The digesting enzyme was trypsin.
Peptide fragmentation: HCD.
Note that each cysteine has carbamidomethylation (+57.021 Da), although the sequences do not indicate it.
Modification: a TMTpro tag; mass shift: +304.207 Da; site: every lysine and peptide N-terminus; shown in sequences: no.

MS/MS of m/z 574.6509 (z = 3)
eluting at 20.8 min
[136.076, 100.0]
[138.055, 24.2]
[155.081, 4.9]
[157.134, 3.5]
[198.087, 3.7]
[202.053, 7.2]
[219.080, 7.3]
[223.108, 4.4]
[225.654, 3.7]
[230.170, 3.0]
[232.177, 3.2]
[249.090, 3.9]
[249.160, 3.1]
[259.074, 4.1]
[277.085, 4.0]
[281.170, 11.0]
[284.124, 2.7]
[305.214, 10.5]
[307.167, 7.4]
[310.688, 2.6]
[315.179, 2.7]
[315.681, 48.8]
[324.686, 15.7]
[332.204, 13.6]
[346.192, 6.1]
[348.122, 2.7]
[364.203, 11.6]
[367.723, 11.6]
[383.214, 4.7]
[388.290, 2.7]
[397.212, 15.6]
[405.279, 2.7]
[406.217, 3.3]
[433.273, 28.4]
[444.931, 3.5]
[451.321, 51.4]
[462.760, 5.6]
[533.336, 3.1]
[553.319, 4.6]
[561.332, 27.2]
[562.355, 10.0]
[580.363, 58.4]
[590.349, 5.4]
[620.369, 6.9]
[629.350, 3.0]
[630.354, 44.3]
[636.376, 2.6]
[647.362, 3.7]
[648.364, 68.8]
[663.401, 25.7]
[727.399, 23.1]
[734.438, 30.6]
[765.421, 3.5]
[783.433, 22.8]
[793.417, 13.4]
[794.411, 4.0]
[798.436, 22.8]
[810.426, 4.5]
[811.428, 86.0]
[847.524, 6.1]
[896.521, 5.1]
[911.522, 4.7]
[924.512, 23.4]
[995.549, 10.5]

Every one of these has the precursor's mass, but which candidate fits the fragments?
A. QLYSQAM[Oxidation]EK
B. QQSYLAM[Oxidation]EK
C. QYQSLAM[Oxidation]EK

The answer is QQSYLAM[Oxidation]EK, option B.

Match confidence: confident, 99%
What each peak is: 451.321 [y1]; 580.363 [y2]; 727.399 [y3]; 364.203 [y3++]; 798.436 [y4]; 911.522 [y5]; 433.273 [b1]; 561.332 [b2]; 648.364 [b3]; 811.428 [b4]; 924.512 [b5]; 995.549 [b6]; 562.355 [y2-H2O]; 663.401 [y3-CH4SO]; 332.204 [y3-CH4SO++]; 734.438 [y4-CH4SO]; 847.524 [y5-CH4SO]; 630.354 [b3-H2O]; 793.417 [b4-H2O]; 405.279 [a1]; 533.336 [a2]; 620.369 [a3]; 783.433 [a4]; 896.521 [a5]; 553.319 [p-CH4SO+++]; 219.080 [int AM[Oxidation]]; 249.090 [int M[Oxidation]E-CO]; 259.074 [int M[Oxidation]E-H2O]; 277.085 [int M[Oxidation]E]; 348.122 [int AM[Oxidation]E]; 136.076 [immonium Y]; 305.214 [whole tag]